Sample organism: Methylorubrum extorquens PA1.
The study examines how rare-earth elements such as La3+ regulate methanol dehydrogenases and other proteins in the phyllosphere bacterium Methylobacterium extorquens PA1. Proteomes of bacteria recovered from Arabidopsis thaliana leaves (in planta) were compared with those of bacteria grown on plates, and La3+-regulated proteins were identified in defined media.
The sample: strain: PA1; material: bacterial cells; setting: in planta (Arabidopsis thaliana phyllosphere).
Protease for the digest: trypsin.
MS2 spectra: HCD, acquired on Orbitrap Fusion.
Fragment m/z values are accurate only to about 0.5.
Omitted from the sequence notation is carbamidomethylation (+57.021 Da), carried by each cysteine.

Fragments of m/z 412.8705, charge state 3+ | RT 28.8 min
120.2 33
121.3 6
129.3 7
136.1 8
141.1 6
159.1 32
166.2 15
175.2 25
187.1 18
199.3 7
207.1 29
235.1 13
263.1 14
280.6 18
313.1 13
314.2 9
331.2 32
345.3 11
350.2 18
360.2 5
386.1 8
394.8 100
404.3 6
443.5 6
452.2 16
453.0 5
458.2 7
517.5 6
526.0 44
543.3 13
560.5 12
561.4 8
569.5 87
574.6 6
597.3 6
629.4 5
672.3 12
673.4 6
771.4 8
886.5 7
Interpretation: VSFDVENDRR
Conf.: 99%
Modified residues: none
Intensity explained: 73%
Bond coverage: 8 of 9
Protein: Cold-shock DNA-binding domain protein (Mchl_4315, B7L2P7)
Protein positions: 48-57
Protein's organism: Methylorubrum extorquens
Measured neutral mass: 1235.590 Da
Fragment ions: y1 175.2, y2 331.2, y2^2+ 166.2, y4 560.5, y4^2+ 280.6, y5^2+ 345.3, y6^2+ 394.8, y7^2+ 452.2, y8^2+ 526.0, y9^2+ 569.5, b2 187.1, y2-H2O 313.1, y4-NH3 543.3, y5-NH3 672.3, y6-NH3 771.4, y7-NH3 886.5, a2 159.1, imm F 120.2, y5-NH3 isotope 673.4